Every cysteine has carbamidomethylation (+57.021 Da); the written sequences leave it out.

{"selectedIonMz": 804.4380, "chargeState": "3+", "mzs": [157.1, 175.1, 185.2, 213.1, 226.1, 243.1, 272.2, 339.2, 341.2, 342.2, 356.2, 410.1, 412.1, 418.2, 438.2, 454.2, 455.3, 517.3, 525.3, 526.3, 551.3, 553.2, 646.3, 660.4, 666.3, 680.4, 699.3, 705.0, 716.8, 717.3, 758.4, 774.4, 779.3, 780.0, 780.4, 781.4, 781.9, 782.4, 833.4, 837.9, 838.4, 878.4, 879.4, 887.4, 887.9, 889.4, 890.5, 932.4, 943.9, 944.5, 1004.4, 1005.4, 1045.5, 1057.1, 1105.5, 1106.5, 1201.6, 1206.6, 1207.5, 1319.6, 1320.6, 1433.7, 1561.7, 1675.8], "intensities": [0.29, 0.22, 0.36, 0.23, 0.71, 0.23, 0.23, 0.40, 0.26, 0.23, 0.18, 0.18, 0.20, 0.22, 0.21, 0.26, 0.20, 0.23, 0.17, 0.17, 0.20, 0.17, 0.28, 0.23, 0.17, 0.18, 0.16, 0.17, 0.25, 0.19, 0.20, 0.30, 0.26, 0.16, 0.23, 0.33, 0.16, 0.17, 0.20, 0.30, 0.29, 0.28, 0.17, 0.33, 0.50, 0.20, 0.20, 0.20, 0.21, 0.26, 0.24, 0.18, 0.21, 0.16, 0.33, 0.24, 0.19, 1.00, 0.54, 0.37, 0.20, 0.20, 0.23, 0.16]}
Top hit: IADPQIVIELLTTDDKEVAATR
Conf.: 99%
Next best: -
Formula: C105H179N27O37; Calculated mass: 2410.2955 Da; Precursor mass error: -1.4 ppm; Matched intensity: 52%; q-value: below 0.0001; Protein: Single-stranded-DNA-specific exonuclease RecJ (Tery_4190, Q10X30); Location: 319-340; Protein's organism: Trichodesmium erythraeum; Neutral mass: 2410.292 Da; Order not shown by the fragments: I1-A2, P4-Q5, A19-T21
Peak identities: a2 or y1-H2O 157.1 | y1 175.1 | b2 185.2 | a3 272.2 | y4 418.2 | y5 517.3 | b5 525.3 | y10++ or y15-H2O+++ 553.2 | y6 646.3 | y12++ 660.4 | y13++ 716.8 | y7 774.4 | y14++ 781.4 | b8-NH3 833.4 | y15++ 837.9 | y16-H2O++ 878.4 | y16++ 887.9 | y8 889.4 | y17++ 944.5 | y9 1004.4 | y9 iso1 1005.4 | y19++ 1057.1 | y10 1105.5 | y10 iso1 1106.5 | y11 1206.6 | y11 iso1 1207.5 | y12 1319.6 | y12 iso1 1320.6 | y14 1561.7

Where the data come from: The sample originates from Trichodesmium erythraeum IMS101. Sample details: strain: IMS101. The digestion used trypsin. Instrument: Orbitrap Fusion. Fragment m/z values are accurate only to about 0.5.